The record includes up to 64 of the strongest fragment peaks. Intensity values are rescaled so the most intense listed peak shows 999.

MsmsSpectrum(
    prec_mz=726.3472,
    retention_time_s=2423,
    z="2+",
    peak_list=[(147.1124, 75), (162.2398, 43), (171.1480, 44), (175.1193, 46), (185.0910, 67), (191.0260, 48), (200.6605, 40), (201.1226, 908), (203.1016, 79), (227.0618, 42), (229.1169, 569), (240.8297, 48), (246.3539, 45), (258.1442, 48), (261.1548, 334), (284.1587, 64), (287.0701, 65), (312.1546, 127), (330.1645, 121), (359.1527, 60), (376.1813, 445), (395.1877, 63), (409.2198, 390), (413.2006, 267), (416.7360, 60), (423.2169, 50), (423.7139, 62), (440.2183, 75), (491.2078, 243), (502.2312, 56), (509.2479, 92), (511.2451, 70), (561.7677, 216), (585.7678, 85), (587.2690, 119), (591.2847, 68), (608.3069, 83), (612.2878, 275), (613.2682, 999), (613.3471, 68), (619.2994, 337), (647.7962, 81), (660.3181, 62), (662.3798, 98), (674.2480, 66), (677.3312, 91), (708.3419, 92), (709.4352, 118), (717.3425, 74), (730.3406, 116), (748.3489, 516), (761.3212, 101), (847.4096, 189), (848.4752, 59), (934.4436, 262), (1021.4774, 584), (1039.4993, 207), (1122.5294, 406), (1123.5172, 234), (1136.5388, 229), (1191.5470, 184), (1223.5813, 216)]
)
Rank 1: DLTTSSVEKDN(+0.98)GGK
Certainty: 99%
Calculated monoisotopic mass: 1450.6787 Da | Precursor mass error: +0.8 ppm | Matched intensity: 64% | Bond coverage: 11 of 13 | Source protein: Microtubule-associated protein 1B (Map1b, P15205) | Position in protein: 1843-1856 | Taxon: Rattus norvegicus | Order taken from the database: D1-L2
Annotated peaks: 147.1124 y1 +K, 261.1548 y3 +GG, 376.1813 y4 +N(+0.98), 491.2078 y5 +D, 619.2994 y6 +K, 748.3489 y7 +E, 847.4096 y8 +V, 934.4436 y9 +S, 1021.4774 y10 +S, 511.2451 y10(2+), 1122.5294 y11 +T, 561.7677 y11(2+), 1223.5813 y12 +T, 612.2878 y12(2+), 229.1169 b2 +DL, 330.1645 b3 +T, 1191.5470 b11, 359.1527 y4-NH3, 730.3406 y7-H2O, 502.2312 y10-H2O(2+), 660.3181 y13-NH3(2+), 312.1546 b3-H2O, 413.2006 b4-H2O, 587.2690 b6-H2O, 201.1226 a2, 717.3425 precursor-H2O(2+), 185.0910 int TT-H2O, 203.1016 int TT, 258.1442 int EK

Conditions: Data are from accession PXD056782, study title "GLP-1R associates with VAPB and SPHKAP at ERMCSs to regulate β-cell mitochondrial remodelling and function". Species: Rattus norvegicus. The study asks how the activated GLP-1 receptor in pancreatic beta cells links to mitochondrial remodelling. Anti-FLAG co-immunoprecipitates from rat INS-1 832/3 cells stably expressing SNAP/FLAG-tagged human GLP-1R were analysed by label-free LC-MS/MS to define receptor interactors under vehicle versus brief agonist stimulation. Sample details: material: beta cell line (insulinoma cells); extract: anti-FLAG co-immunoprecipitate, on-bead tryptic digest. The protease here was trypsin. Data were collected with HCD fragmentation on Q Exactive.